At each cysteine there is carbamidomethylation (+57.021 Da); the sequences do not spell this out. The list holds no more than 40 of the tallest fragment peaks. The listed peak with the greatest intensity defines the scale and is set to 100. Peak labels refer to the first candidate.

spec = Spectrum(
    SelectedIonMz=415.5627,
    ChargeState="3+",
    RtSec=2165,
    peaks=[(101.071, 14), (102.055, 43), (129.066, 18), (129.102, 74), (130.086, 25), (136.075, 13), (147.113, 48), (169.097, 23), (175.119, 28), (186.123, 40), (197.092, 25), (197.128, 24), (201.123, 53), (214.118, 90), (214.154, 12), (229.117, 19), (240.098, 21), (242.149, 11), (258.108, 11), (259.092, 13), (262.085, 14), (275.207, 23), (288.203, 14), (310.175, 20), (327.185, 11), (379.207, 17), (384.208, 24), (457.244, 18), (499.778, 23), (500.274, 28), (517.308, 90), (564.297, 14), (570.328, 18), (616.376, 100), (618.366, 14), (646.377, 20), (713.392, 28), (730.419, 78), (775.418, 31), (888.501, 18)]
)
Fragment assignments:
y1 147.113
y2 275.207
y5 646.377
y6 775.418
y7 888.501
b2 229.117
y1-18 129.102
y1-17 130.086
y6-18(2+) 379.207
y8-18(2+) 499.778
y8-17(2+) 500.274
y9-18(2+) 564.297
a2 201.123
immonium Q 101.071
immonium E 102.055
Leading candidate: VEQIEEEIKK (very high, 99%)
Modified residues: none
Molecular formula: C54H93N13O20
Calculated monoisotopic mass: 1243.6660 Da
Error: +0.2 ppm
Intensity explained: 37%
Bond coverage: 6 of 9
Neutral mass: 1243.666 Da

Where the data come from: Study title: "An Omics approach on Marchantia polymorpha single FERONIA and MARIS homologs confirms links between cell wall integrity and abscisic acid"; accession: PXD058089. The sample analysed here came from Marchantia polymorpha. Sample details: run type: fraction series; material: thallus with rhizoids; pooled conditions: Tak-1, Tak-2, Mpfer-1, Mpmri-1; extract: strong cation exchange fractionation; fraction: SCX fraction 6. Digested with trypsin. Acquired on Q Exactive Plus with HCD.